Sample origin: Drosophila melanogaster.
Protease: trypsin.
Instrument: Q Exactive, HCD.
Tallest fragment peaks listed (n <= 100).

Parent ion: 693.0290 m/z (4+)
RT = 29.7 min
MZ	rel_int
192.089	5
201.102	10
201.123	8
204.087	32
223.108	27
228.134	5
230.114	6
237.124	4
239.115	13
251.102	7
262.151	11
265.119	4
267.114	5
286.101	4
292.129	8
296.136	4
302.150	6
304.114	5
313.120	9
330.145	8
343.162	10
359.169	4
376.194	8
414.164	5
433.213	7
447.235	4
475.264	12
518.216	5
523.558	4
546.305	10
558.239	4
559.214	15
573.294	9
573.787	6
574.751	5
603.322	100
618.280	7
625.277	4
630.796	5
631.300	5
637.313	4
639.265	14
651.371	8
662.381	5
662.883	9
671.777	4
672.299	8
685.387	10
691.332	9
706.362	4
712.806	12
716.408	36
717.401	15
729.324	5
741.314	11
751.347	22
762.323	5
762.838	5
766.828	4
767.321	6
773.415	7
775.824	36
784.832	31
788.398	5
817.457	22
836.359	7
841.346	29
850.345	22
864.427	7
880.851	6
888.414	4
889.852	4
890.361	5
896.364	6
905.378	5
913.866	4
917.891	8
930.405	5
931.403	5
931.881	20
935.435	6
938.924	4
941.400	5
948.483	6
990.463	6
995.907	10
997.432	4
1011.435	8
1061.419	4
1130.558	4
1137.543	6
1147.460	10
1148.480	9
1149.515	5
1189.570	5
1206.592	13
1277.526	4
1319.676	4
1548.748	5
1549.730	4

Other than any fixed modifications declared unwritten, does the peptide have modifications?
The answer is no.

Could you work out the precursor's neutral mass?
It comes to 2768.087 Da, via (m/z − 1.00728) × 4.

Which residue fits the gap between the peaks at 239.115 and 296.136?
The two peaks differ by 57.021; this matches glycine (G), residue mass 57.021.

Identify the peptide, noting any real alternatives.
THGHGQTYEHEFGSMYQTSDYMY (confident, 99%)

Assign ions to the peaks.
239.115,b2
286.101,internal-TSD-H2O
292.129,internal-FGS
296.136,b3
304.114,internal-TSD
313.120,y2
523.558,b14+++
559.214,internal-YEHE
574.751,b10++
618.280,b6
639.265,b11++
712.806,b12++
741.314,b13++
775.824,b14-H2O++
784.832,b14++
841.346,b15-H2O++
850.345,b15++
931.881,b16++
995.907,b17++
1011.435,b9
1147.460,b20++
1148.480,b10
1277.526,b11